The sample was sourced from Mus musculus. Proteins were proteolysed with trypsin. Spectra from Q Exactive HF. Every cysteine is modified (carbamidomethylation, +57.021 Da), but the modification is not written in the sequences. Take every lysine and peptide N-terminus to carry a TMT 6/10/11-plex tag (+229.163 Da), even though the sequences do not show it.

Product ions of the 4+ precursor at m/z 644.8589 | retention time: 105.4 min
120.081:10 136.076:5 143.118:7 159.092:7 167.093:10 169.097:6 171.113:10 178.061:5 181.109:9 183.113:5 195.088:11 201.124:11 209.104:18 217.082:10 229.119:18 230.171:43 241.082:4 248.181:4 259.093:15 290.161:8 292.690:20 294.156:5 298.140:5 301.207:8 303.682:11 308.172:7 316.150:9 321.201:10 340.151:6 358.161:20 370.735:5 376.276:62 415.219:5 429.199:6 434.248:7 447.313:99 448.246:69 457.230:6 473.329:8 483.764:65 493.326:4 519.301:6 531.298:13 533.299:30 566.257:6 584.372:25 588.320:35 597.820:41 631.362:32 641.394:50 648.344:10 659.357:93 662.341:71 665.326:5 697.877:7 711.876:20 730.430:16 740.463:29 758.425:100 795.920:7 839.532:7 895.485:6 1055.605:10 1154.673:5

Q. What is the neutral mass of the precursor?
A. Neutral mass: 2575.406 Da; formula: (m/z − 1.00728) × 4.

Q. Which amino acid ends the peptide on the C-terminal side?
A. K (lysine).

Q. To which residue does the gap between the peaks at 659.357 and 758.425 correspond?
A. For a gap of 99.068, the match is valine (V), with residue mass 99.068.

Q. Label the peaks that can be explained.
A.
mz,ion
376.28,y1+ +K
447.31,y2+ +A
584.37,y3+ +H
292.69,y3++
641.39,y4+ +G
321.20,y4++
740.46,y5+ +V
370.74,y5++
839.53,y6+ +V
1055.61,y8+ +SE
1154.67,y9+ +V
301.21,b1+ +A
531.30,b3+ +TE
588.32,b4+ +G
659.36,b5+ +A
758.43,b6+ +V
895.49,b7+ +H
448.25,b7++
483.76,b8++ +A
533.30,b9++ +V
597.82,b10++ +E
662.34,b11++ +E
711.88,b12++ +V
519.30,y8-H2O++
795.92,b14-H2O++
631.36,a5+
730.43,a6+
143.12,int(AV-CO)
167.09,int(GH-CO)
171.11,int(AV)
181.11,int(HA-CO)
195.09,int(GH)
201.12,int(VE-CO)
209.10,int(HA)
217.08,int(SE)
229.12,int(VE)
241.08,int(EE-H2O)
259.09,int(EE)
294.16,int(VGH)
298.14,int(VSE-H2O)
308.17,int(AVH)
316.15,int(VSE)
340.15,int(VEE-H2O)
358.16,int(VEE)
415.22,int(EVVS)
429.20,int(AVEE)
457.23,int(VEEV)
230.17,whole tag

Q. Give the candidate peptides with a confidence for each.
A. ATEGAVHAVEEVVSEVVGHAK [confident, 99%]

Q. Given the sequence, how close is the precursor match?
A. The expected m/z is 644.8576, making the error +2.1 ppm.

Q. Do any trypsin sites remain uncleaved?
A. None.